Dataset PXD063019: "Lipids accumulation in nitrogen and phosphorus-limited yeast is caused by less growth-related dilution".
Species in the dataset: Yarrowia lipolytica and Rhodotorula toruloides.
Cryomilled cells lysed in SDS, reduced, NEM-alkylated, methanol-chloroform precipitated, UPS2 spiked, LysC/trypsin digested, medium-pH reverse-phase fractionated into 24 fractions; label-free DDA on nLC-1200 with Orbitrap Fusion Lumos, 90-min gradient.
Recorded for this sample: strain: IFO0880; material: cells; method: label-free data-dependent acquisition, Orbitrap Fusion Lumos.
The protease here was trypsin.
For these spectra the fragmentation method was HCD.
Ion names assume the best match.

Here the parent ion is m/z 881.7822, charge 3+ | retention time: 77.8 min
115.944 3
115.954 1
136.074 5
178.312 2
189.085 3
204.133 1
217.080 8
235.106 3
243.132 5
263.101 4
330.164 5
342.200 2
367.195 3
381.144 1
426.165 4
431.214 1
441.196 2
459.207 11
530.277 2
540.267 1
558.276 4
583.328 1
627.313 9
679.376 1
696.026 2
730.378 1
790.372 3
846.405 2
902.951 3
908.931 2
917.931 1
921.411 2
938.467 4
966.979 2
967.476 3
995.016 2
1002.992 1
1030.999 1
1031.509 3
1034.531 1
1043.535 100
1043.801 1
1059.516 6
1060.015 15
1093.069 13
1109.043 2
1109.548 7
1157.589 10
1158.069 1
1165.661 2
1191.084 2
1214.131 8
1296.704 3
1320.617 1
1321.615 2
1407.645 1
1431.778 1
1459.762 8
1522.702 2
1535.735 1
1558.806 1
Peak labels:
- y2, 204.133
- y3, 367.195
- y5, 627.313
- y6, 790.372
- y7, 921.411
- y14^2, 846.405
- y15^2, 902.951
- y16^2, 938.467
- y17^2, 995.016
- y18^2, 1043.535
- y19^2, 1093.069
- y20^2, 1157.589
- y21^2, 1214.131
- b2, 217.080
- b3, 330.164
- b4, 459.207
- b5, 558.276
- y18-18^2, 1034.531
- b4-18, 441.196
- b5-18, 540.267
- a2, 189.085
- a4, 431.214
- a5, 530.277
- internal EL, 243.132
- internal LEV, 342.200
- immonium Y, 136.074
Proposed sequence: SELEVPIAIRPTSETVMYPYYGK, probability 99%
Theoretical neutral mass: 2642.3302 Da
Mass error: -2.0 ppm
Cleavages seen: 13 of 22
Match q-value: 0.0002
Neutral mass: 2642.325 Da
Residues whose order the peaks leave open: S1-E2, R10-V16, P19-Y20, G22-K23
Probably co-isolated: DFYVGGAVQAINSPEHYDYVELR (3+), giving b2 263.101, b3 426.165, y5 679.376, y10 1320.617, y11 1407.645